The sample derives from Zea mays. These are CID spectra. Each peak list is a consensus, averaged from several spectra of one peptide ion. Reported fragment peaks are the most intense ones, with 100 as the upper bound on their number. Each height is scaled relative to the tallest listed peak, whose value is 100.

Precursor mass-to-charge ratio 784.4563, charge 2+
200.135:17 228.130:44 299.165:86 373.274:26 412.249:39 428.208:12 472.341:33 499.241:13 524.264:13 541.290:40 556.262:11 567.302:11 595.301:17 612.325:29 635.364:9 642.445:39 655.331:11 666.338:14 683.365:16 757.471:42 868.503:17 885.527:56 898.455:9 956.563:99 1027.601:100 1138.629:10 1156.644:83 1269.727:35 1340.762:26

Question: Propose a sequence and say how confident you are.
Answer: NLALEAAQDGIVLLK, 99%

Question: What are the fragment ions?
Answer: 200.135 [a2], 228.130 [b2], 299.165 [b3], 373.274 [y3], 412.249 [b4], 472.341 [y4], 524.264 [b5-NH3], 541.290 [b5], 595.301 [b6-NH3], 612.325 [b6], 635.364 [y12(2+)], 642.445 [y6], 666.338 [b7-NH3], 683.365 [b7], 757.471 [y7], 868.503 [y8-NH3], 885.527 [y8], 956.563 [y9], 1027.601 [y10], 1138.629 [y11-H2O], 1156.644 [y11], 1269.727 [y12], 1340.762 [y13]

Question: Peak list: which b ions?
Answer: b2, b3, b4, b5, b6 and b7.

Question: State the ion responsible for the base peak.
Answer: The m/z 1027.601 peak is y10, meaning the last 10 residues (AAQDGIVLLK), charge 1+.

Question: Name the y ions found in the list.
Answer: y3, y4, y6, y7, y8, y9, y10, y11, y12 and y13.